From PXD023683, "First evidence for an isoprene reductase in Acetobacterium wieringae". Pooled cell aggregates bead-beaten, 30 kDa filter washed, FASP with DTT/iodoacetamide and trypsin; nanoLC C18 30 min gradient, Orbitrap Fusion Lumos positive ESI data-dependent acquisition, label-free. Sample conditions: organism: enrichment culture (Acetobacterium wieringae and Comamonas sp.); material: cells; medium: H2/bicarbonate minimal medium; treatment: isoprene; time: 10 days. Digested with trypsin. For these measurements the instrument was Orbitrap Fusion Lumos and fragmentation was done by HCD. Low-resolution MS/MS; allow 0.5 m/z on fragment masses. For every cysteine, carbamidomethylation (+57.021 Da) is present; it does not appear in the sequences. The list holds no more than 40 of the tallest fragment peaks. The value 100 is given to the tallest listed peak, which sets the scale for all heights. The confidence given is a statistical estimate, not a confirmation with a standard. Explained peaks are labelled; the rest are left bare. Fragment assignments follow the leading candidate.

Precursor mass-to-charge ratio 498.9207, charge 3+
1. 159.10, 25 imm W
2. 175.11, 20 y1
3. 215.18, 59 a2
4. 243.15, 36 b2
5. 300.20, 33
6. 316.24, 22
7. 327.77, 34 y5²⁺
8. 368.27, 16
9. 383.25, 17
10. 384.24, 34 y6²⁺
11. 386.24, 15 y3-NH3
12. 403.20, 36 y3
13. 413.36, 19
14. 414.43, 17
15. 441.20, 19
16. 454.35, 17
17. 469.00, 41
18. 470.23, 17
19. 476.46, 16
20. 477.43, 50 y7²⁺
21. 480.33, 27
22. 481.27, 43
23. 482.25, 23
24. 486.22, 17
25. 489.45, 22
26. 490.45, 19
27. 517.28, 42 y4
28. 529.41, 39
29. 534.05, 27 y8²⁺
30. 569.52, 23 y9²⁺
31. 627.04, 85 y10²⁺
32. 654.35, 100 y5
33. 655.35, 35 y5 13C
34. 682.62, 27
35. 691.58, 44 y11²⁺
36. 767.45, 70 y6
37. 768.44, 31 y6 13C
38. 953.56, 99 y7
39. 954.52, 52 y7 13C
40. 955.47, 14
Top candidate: LEDAIWLHNPMR
Posterior probability: 99%
Formula: C67H103N19O18S; Error: -3.1 ppm; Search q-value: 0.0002; Precursor neutral mass: 1493.740 Da; Order taken from the database: P10-M11